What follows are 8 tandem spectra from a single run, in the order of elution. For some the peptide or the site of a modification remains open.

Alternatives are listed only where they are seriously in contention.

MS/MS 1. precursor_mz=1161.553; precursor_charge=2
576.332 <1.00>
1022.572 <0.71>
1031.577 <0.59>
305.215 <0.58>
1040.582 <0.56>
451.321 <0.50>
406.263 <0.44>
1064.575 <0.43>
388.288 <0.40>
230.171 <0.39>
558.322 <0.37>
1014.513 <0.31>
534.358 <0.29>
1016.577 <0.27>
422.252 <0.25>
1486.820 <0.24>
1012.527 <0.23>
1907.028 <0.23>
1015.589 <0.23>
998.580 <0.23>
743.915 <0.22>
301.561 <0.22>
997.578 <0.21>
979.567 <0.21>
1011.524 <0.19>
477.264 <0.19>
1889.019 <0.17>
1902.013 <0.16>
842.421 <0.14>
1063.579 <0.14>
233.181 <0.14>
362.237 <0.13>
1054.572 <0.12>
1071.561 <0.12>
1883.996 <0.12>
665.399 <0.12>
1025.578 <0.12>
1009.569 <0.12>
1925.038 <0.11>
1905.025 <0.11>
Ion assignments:
cleaved tag 305.215
b(1) 406.263
y(1) 451.321
y(2)-CH4SO 534.358
b(3)-H3PO4 576.332
y(3)-CH4SO 665.399
b(7)-H3PO4 1015.589
Peptide: (+304.21)-TST(+79.97)PVRSPGGST(+79.97)MM(+15.99)K(+304.21) via the M+1 peak - speculative; or (+304.21)-TST(+79.97)PVRSPGGS(+79.97)TMM(+15.99)K(+304.21) via the M+1 peak - speculative; or (+304.21)-TSTPVRS(+79.97)PGGST(+79.97)MM(+15.99)K(+304.21) via the M+1 peak - speculative; or (+304.21)-TSTPVRS(+79.97)PGGS(+79.97)TMM(+15.99)K(+304.21) via the M+1 peak - speculative
The peaks do not settle the modification site.

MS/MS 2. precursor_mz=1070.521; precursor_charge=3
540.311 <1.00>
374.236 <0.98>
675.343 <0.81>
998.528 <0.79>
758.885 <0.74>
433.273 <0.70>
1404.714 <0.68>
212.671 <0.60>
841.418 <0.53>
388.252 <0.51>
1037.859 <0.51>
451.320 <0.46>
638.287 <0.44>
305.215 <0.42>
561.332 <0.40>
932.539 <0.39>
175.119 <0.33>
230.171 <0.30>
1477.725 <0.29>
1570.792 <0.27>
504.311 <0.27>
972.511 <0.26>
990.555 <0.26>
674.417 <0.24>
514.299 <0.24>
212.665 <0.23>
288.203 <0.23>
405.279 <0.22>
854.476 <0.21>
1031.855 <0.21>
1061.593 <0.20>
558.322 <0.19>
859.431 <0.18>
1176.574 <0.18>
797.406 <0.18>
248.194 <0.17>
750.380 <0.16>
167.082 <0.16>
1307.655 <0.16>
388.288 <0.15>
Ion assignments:
y(1) 175.119
cleaved tag 305.215
a(1) 405.279
b(1) 433.273
b(2) 504.311
b(3) 561.332
b(4) 674.417
y(6) 675.343
y(14)-H3PO4++ 758.885
y(8)-H2O 841.418
y(8) 859.431
b(8) 990.555
b(9) 1061.593
y(11)-H2O 1176.574
Peptide: (+304.21)-QAGLSSAAAPFSSDS(+79.97)PRPTHPSPQSSTR via the M+1 peak - tentative; or (+304.21)-QAGLSSAAAPFSSDSPRPTHPS(+79.97)PQSSTR via the M+1 peak - speculative; or (+304.21)-QAGLSSAAAPFSSDSPRPT(+79.97)HPSPQSSTR via the M+1 peak - speculative
The peaks do not settle the modification site.

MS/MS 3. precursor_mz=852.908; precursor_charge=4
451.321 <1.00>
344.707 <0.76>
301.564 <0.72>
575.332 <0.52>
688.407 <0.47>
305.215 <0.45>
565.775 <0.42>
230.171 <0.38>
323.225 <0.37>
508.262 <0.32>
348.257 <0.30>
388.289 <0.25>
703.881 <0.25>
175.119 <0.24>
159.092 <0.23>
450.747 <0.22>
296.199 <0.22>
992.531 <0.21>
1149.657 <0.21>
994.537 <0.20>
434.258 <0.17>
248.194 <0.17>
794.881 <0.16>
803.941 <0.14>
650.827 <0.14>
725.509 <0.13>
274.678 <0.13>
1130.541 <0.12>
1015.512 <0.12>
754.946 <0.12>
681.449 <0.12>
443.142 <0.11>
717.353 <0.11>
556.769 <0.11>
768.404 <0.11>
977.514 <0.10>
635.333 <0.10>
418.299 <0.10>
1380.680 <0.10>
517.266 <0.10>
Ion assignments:
Imm-W 159.092
b(2)++ 274.678
cleaved tag 305.215
b(4)-H3PO4++ 344.707
int. PDDD 443.142
b(6)-H3PO4++ 450.747
y(1) 451.321
b(7)-H3PO4++ 508.262
b(8)-H3PO4++ 565.775
y(7)++ 575.332
b(10)-H3PO4++ 650.827
b(4)-H3PO4 688.407
y(10)++ 703.881
y(11)++ 768.404
b(13)-H3PO4++ 794.881
b(7)-H3PO4 1015.512
b(8)-H3PO4 1130.541
y(7) 1149.657
Peptide: (+304.21)-RSAS(+79.97)PDDDLGSSNWEAADLGNEERK(+304.21) via the M+1 peak - good
Cleavages seen: 5 of 24

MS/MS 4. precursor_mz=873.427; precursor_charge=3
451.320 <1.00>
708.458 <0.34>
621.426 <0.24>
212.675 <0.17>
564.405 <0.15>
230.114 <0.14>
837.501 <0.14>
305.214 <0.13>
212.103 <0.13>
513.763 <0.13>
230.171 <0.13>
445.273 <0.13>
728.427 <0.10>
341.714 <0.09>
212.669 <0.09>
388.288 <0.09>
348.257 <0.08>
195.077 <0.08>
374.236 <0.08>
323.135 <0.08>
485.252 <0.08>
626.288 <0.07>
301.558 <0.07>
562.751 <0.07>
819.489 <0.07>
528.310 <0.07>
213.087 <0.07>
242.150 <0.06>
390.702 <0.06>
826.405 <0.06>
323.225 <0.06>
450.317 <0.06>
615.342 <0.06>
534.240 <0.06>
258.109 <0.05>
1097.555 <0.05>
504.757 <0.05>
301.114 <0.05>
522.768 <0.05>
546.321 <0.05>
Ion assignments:
int. QT-H2O 212.103
int. QT 230.114
int. IQ 242.150
int. QE 258.109
int. N(+0.98)GGA 301.114
cleaved tag 305.214
b(2)-H3PO4 445.273
y(1) 451.320
b(3)-H3PO4 546.321
y(2) 564.405
y(3) 621.426
b(3)-H2O 626.288
y(4) 708.458
y(5)-H2O 819.489
b(5)-H3PO4 826.405
y(5) 837.501
Peptide: (+304.21)-S(+79.97)ATS(+79.97)LSN(+0.98)GGAIQTQESGIK(+304.21) - fair

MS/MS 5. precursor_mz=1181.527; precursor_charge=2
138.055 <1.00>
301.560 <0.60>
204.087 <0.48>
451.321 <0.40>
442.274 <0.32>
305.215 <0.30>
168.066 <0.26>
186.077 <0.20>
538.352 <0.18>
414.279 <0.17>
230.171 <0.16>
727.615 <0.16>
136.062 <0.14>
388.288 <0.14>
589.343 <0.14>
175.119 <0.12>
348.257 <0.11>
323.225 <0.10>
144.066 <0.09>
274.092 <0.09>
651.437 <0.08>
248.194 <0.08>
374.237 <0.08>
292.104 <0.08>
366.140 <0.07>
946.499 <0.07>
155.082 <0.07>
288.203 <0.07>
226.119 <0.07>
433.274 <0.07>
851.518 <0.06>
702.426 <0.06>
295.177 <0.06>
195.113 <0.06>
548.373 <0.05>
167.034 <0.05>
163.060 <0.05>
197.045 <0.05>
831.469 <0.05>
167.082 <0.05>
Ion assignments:
cleaved tag 305.215
a(1) 414.279
b(1) 442.274
y(1) 451.321
y(2) 538.352
b(2) 589.343
y(3) 651.437
b(3) 702.426
b(4) 831.469
y(5) 851.518
b(5) 946.499
Peptide: (+304.21)-HFLEDS(+79.97)S(+79.97)DDAELSK(+304.21) via the M+1 peak - good
Cleavages seen: 9 of 13

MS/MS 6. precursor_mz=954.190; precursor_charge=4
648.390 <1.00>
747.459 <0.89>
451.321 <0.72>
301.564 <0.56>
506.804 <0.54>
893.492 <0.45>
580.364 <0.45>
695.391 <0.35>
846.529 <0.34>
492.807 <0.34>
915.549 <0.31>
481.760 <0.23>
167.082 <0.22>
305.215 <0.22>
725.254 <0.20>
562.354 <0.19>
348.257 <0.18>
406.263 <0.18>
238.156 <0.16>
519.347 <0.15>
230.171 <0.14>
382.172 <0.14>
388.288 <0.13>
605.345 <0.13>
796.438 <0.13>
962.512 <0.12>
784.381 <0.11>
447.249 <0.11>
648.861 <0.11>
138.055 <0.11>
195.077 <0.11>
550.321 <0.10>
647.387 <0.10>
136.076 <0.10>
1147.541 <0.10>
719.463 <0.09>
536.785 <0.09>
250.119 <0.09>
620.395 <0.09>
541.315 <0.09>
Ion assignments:
Imm-Y 136.076
cleaved tag 305.215
b(1) 406.263
y(5)++ 447.249
y(1) 451.321
y(6)-H3PO4++ 481.760
b(2) 519.347
y(2)-H2O 562.354
y(2) 580.364
a(3) 620.395
b(3) 648.390
y(3) 695.391
a(4) 719.463
b(4) 747.459
y(4) 796.438
b(5) 846.529
y(5) 893.492
b(6)-H3PO4 915.549
y(6)-H3PO4 962.512
Peptide: (+304.21)-TLEVVS(+79.97)PSQS(+79.97)VTGSAGHTPYYQS(+79.97)PTDEK(+304.21) - fair; or (+304.21)-TLEVVS(+79.97)PS(+79.97)QSVTGSAGHTPYYQS(+79.97)PTDEK(+304.21) - speculative
The peaks do not settle the modification site.

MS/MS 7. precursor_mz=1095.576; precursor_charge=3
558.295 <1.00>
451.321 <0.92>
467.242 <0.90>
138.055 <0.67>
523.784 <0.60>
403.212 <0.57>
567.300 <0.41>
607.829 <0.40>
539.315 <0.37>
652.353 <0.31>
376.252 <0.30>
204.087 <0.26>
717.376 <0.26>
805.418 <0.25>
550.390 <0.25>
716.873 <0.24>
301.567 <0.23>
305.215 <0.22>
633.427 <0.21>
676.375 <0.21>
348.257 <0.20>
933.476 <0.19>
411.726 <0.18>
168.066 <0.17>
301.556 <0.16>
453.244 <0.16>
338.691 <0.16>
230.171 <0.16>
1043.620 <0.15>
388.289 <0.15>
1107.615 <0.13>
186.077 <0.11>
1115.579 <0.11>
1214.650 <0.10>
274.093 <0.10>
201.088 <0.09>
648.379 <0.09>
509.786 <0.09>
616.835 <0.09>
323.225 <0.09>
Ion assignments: -
Peptide: unknown

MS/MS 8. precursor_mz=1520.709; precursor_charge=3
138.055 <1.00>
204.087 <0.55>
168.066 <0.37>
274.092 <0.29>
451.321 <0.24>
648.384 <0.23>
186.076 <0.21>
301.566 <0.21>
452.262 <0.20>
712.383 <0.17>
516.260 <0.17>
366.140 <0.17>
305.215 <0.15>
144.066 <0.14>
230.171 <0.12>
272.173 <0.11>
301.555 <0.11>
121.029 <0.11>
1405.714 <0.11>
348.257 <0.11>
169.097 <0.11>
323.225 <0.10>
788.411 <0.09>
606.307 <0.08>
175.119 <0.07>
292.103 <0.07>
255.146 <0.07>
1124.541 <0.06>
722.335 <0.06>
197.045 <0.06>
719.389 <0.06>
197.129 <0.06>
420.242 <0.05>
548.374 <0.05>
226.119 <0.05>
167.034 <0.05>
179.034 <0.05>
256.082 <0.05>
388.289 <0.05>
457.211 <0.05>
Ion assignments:
y(1) 175.119
y(2)-NH3 255.146
y(2) 272.173
cleaved tag 305.215
b(1) 420.242
y(4)-CH4SO 452.262
y(4) 516.260
b(3) 606.307
y(6)-CH4SO 648.384
y(6) 712.383
b(4) 719.389
b(5)-H3PO4 788.411
y(10)-CH4SO 1124.541
y(13)-CH4SO 1405.714
Peptide: (+304.21)-DGELS(+79.97)ISNEDDSLENGQSLSSSQLSLPALSEMEPVPM(+15.99)PR via the M+1 peak - speculative; or (+304.21)-DGELSISNEDDSLENGQSLSSSQLSLPALS(+79.97)EMEPVPM(+15.99)PR via the M+1 peak - speculative; or (+304.21)-DGELS(+79.97)ISNEDDSLEN(+0.98)GQSLSSSQLSLPALSEMEPVPM(+15.99)PR - speculative; or (+304.21)-DGELSIS(+79.97)NEDDSLENGQSLSSSQLSLPALSEMEPVPM(+15.99)PR via the M+1 peak - speculative

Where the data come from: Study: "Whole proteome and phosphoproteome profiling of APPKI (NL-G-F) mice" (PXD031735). Species: Mus musculus. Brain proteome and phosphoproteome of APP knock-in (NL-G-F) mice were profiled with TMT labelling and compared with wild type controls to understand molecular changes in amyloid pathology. Brains lysed, digested, labeled with 16 TMT tags and pooled; basic pH RP fractionation, 95% phosphopeptide enrichment and 5% whole proteome; nano-LC 2.5 h (proteome) or 4 h (phospho) gradient on Q Exactive HF. Sample details: material: brain. Proteins were digested with trypsin. These are HCD spectra acquired on Q Exactive HF.